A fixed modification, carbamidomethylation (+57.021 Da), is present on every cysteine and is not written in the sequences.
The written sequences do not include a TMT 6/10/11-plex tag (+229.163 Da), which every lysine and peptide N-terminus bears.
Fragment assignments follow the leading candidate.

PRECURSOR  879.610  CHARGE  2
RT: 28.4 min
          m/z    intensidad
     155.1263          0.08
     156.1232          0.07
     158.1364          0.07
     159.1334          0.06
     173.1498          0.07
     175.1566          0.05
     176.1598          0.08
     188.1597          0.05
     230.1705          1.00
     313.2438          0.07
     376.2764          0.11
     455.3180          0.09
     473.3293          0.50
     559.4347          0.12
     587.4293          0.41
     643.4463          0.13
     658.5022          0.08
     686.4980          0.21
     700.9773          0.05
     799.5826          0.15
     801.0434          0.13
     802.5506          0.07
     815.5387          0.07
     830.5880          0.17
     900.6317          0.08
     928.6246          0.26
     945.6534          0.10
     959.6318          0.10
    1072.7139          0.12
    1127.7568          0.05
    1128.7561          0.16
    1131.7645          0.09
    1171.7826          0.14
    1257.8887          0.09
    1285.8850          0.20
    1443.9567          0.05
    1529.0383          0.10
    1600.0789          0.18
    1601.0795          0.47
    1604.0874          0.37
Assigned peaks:
ion	m/z
y1 +K	376.2764
y2 +P	473.3293
y3 +K	830.5880
y4 +E	959.6318
y5 +I	1072.7139
y6 +V	1171.7826
b1 +K	587.4293
b2 +V	686.4980
b3 +I	799.5826
b4 +E	928.6246
b5 +K	1285.8850
b5^2+	643.4463
y2-H2O	455.3180
a1	559.4347
a2	658.5022
a4	900.6317
a5	1257.8887
intact tag	230.1705
Candidates: {"KVIEKPK": 0.99}
PTMs: only the fixed ones; Calculated mass: 1757.1950 Da; Bond coverage: 6 of 6; Neutral mass: 1757.205 Da

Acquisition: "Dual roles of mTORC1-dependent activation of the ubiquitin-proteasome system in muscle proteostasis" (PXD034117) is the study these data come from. The analysed material came from Mus musculus. Conditions of this sample: material: skeletal muscle. Protein cleavage by trypsin. Which instrument? Q Exactive HF.